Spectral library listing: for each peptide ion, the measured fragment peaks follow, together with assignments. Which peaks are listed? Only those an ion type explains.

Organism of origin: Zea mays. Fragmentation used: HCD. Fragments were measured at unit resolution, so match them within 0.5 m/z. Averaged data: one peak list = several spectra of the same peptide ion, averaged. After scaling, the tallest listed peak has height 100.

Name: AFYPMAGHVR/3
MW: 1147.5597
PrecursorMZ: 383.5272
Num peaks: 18
136.05 100 imm. Y
157.12 2 y1-H2O
158.14 4 y1-NH3
175.13 24 y1
191.20 51 a2
201.15 29 b2-H2O
219.13 9 b2
270.29 3 y5 2+
274.22 7 y2
394.29 4 y3-NH3
411.32 6 y3
468.32 24 y4
469.28 5 y4 iso1
539.39 85 y5 or y9 2+
670.45 77 y6
671.43 17 y6 iso1
767.51 25 y7
768.44 6 y7 iso1
Reliability: 0.99

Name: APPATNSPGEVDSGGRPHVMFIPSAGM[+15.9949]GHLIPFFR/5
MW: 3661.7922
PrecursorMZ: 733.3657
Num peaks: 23
141.19 51 a2
169.10 34 b2
175.19 12 y1
266.22 10 b3
469.42 11 y3
566.42 81 y4
567.41 27 y4 iso1
639.35 12 b7
675.16 16 y12 2+
679.46 37 y5
680.51 12 y5 iso1
723.70 100 y13 2+
792.63 25 y6
843.54 25 y23 3+
864.69 10 b18 2+
881.77 37 y24 3+
922.52 13 b10
968.85 15 y17 2+
969.63 17 y8-NH3
986.68 15 y8
1009.22 35 y28 3+
1445.84 24 y13
1446.86 16 y13 iso1
Reliability: 0.98

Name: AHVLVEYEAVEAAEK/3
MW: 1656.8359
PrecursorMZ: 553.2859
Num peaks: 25
135.96 100 imm. Y
147.16 24 y1
209.14 28 b2
258.21 11 y2-H2O
276.22 20 y2
308.22 44 b3
347.17 15 y3
418.30 33 y4
419.29 12 y4 iso1
421.32 28 b4
520.40 41 b5
529.36 12 y5-H2O
547.31 45 y5
548.15 12 y5 iso1
631.37 9 b6-H2O
646.44 39 y6
647.38 11 y6 iso1
649.42 64 b6
650.44 14 b6 iso1
717.46 56 y7
718.44 15 y7 iso1
812.56 22 b7
846.56 17 y8
941.59 17 b8
1012.64 9 b9
Reliability: 0.99